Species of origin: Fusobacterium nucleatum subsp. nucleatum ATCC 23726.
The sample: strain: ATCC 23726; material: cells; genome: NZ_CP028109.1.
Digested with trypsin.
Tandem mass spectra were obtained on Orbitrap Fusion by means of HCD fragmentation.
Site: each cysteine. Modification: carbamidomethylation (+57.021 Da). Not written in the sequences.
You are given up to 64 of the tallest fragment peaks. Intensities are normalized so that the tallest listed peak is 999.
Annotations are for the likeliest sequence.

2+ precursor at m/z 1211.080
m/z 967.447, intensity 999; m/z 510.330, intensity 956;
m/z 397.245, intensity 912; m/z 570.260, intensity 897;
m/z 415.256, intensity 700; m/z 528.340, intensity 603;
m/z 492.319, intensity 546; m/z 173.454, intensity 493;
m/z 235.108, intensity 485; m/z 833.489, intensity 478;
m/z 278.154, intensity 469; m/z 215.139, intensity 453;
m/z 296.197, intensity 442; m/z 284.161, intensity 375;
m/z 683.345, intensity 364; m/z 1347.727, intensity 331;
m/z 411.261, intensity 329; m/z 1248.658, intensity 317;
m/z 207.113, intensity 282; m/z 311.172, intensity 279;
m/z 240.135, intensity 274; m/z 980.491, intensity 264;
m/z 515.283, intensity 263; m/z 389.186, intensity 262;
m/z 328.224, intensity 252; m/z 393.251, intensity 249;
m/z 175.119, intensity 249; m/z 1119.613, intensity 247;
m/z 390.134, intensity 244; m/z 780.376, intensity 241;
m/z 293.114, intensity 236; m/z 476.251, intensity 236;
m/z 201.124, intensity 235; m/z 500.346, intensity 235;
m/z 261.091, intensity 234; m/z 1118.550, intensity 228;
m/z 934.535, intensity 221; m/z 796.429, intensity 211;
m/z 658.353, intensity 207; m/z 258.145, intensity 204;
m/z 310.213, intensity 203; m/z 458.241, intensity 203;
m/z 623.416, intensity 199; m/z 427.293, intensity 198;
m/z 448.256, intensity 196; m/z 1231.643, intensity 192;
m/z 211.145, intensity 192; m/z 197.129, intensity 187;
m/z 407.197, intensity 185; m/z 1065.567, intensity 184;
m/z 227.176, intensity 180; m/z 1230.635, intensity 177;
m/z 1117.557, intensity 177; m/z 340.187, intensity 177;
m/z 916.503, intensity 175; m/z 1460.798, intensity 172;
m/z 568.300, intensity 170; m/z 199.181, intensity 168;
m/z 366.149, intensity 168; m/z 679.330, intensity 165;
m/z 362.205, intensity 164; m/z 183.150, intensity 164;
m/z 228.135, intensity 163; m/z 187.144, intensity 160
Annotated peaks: 362.205 (y3 +SQK), 679.330 (y6 +TTD), 780.376 (y7 +T), 980.491 (y9 +SI), 1117.557 (y10 +H), 1230.635 (y11 +L), 235.108 (b2 +AY), 366.149 (b3 +M), 258.145 (y2-NH3), 207.113 (a2), 1231.643 (y11 isotope)
Peptide call: AYMEEPIEVELHSITTTDSQK, 0.90
Elemental formula: C104H165N25O39S
Calculated monoisotopic mass: 2420.1417 Da
Cleavages seen: 8 of 20
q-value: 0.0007
Protein match: Phosphoribosyl transferase domain protein (HMPREF0397_0144, D5RAA9)
Protein's organism: Fusobacterium nucleatum
Precursor neutral mass: 2420.145 Da
Order not fixed by the main ion series: A1-Y2, E4-E10, S13-I14, T16-D18, S19-K21